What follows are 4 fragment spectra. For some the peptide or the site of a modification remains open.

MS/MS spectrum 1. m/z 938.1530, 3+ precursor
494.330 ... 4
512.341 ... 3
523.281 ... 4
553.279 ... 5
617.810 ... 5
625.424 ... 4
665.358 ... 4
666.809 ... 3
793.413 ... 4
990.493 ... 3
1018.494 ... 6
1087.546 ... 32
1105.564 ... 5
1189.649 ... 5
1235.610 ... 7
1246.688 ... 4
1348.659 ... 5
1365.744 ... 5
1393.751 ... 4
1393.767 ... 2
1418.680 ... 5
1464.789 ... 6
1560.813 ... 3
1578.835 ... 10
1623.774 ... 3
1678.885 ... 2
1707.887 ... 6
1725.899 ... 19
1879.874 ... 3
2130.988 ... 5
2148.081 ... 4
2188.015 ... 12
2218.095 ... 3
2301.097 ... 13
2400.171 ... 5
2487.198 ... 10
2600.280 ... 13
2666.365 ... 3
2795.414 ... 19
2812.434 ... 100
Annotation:
b5-H2O: 494.330
b5: 512.341
y5: 523.281
y12++: 617.810
b6: 625.424
y7: 665.358
y8: 793.413
y10: 990.493
y11: 1087.546
b12: 1189.649
b13: 1246.688
y13: 1348.659
b14: 1393.751
b15: 1464.789
b16-H2O: 1560.813
b16: 1578.835
y16: 1623.774
b17-H2O: 1707.887
b17: 1725.899
y19: 1879.874
y21: 2130.988
b21: 2148.081
y22: 2188.015
y23: 2301.097
y24: 2400.171
y25: 2487.198
y26: 2600.280
precursor: 2812.434
Proposed peptide: VLLSVLGNHQGAGFANFPS[-18.0106]QQAASAFAK (confidence 80%); else another sequence or form (confidence 20%)

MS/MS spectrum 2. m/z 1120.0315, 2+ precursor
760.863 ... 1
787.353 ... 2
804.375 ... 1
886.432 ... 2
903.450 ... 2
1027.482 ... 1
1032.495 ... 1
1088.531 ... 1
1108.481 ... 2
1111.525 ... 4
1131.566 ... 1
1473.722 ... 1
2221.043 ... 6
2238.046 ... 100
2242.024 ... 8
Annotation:
b8-NH3: 787.353
b8: 804.375
b9-NH3: 886.432
b9: 903.450
y19++: 1027.482
b10: 1032.495
y10: 1108.481
precursor-NH3++: 1111.525
b11: 1131.566
Proposed peptide: QGPTSVAYVEVN[+0.9840]N[+0.9840]NSM[+15.9949]LNVGK (confidence 15%); else QGPTSVAYVEVN[+0.9840]NN[+0.9840]SM[+15.9949]LNVGK (confidence 15%); else QGPTSVAYVEVNN[+0.9840]N[+0.9840]SM[+15.9949]LNVGK (confidence 15%); else QGPTSVAYVEVNNN[+0.9840]SM[+15.9949]LN[+0.9840]VGK (confidence 15%); else another sequence or form (confidence 40%)
The peaks do not settle the modification site.

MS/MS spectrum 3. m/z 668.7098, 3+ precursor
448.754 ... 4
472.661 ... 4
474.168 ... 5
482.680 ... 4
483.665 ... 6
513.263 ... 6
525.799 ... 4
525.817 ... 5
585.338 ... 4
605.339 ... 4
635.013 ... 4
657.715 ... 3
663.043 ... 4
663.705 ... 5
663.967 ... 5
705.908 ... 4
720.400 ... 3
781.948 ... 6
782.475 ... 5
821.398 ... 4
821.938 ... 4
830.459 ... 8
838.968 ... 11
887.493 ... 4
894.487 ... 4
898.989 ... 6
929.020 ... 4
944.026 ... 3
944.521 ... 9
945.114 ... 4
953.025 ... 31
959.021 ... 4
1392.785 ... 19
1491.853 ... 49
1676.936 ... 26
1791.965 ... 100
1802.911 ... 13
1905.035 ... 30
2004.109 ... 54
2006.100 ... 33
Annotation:
b5: 513.263
y9++: 525.799
y14++: 781.948
y15-NH3++: 830.459
y15++: 838.968
y17-H2O++: 944.026
y17-NH3++: 944.521
y17++: 953.025
y12: 1392.785
y13: 1491.853
y15: 1676.936
y16: 1791.965
y17: 1905.035
precursor: 2004.109
Proposed peptide: VLDNAVTQIRPLQ[-17.0265]QQGIK (confidence 10%); else VLDNAVTQIRPLQQ[-17.0265]QGIK (confidence 10%); else VLDNAVTQIRPLQQQ[-17.0265]GIK (confidence 10%); else another sequence or form (confidence 70%)
The peaks do not settle the modification site.

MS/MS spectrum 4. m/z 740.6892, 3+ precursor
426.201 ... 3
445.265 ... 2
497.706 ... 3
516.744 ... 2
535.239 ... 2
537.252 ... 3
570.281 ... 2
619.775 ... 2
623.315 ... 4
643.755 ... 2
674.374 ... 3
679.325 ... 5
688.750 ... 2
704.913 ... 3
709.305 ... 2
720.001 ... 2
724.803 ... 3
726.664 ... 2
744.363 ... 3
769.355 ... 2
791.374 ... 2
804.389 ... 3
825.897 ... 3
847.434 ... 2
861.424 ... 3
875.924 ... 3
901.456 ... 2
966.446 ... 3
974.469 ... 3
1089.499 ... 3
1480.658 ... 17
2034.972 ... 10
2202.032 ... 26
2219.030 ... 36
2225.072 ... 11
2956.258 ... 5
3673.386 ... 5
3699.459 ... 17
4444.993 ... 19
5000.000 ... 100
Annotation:
b6: 570.281
b7-H2O: 623.315
b8: 804.389
y15++: 825.897
y8-NH3: 861.424
y9-H2O: 974.469
y10: 1089.499
y19: 2034.972
Proposed peptide: QGPTSVAYVEVN[-17.0265]NNSM[+15.9949]LNVGK (confidence 30%); else another sequence or form (confidence 70%)

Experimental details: The digestion used trypsin. Note that the data were acquired on timsTOF Pro with CID fragmentation.